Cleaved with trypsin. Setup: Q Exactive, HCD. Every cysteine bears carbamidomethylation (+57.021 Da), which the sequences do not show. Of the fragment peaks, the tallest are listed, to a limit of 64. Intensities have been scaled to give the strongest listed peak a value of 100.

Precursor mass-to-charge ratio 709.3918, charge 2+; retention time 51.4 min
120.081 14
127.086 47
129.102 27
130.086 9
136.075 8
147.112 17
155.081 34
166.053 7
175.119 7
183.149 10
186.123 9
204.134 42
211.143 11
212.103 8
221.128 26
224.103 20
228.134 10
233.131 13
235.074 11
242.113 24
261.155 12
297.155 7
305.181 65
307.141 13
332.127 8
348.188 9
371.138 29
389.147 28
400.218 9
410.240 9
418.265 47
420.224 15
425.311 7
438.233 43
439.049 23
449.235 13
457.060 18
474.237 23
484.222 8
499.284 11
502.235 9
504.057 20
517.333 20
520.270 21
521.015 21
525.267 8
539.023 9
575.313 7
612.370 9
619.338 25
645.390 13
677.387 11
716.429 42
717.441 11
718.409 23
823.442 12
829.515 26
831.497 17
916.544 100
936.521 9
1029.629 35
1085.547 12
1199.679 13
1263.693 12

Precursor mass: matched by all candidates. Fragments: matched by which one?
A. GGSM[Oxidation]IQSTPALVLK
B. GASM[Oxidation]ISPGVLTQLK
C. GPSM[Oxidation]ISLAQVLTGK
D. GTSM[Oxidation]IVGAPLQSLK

Choice C, GPSM[Oxidation]ISLAQVLTGK.

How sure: 99%
Interpreted peaks: 147.112 y(1), 204.134 y(2), 305.181 y(3), 418.265 y(4), 517.333 y(5), 645.390 y(6), 716.429 y(7), 829.515 y(8), 916.544 y(9), 1029.629 y(10), 1263.693 y(12), 155.081 b(2), 242.113 b(3), 389.147 b(4), 502.235 b(5), 129.102 y(1)-H2O, 130.086 y(1)-NH3, 186.123 y(2)-H2O, 224.103 b(3)-H2O, 371.138 b(4)-H2O, 438.233 b(5)-CH4SO, 484.222 b(5)-H2O, 525.267 b(6)-CH4SO, 127.086 a(2), 474.237 a(5), 677.387 parent-CH4SO++, 228.134 internal QV, 235.074 internal SM[Oxidation], 332.127 internal PSM[Oxidation], 400.218 internal SLAQ